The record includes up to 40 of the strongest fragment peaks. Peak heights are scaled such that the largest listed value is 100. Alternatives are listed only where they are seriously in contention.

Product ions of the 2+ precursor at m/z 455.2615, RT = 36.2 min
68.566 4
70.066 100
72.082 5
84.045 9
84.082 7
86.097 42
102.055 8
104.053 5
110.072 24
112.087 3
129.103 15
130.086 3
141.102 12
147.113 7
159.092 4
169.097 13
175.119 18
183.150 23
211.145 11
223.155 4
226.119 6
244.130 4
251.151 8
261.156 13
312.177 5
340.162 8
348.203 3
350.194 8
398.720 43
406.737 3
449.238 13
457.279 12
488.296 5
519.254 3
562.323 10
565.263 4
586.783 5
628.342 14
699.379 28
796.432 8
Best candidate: LPAGNPVNK - confident, 99%
PTMs: none | Elemental formula: C40H68N12O12 | Explained intensity: 73% | Backbone bonds with an ion: 6 of 8 | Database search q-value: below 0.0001 | Neutral mass: 908.508 Da | Order taken from the database: G4-N5, P6-V7
Fragment assignments:
m/z 70.066: P immonium
m/z 72.082: V immonium
m/z 84.082: K-NH3 immonium
m/z 86.097: L/I immonium
m/z 129.103: y1-H2O
m/z 130.086: y1-NH3
m/z 141.102: internal PA-CO
m/z 147.113: y1
m/z 169.097: internal PA
m/z 183.150: a2
m/z 211.145: b2
m/z 226.119: internal PAG
m/z 244.130: y2-NH3
m/z 261.156: y2
m/z 340.162: internal PAGN
m/z 350.194: y7^2+
m/z 398.720: y8^2+
m/z 457.279: y4
m/z 628.342: y6
m/z 699.379: y7
m/z 796.432: y8

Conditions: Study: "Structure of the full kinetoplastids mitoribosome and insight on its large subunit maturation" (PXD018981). The study's record names Leishmania tarentolae and Trypanosoma cruzi cruzi. The peptides result from digestion with trypsin. These are HCD spectra acquired on Q Exactive.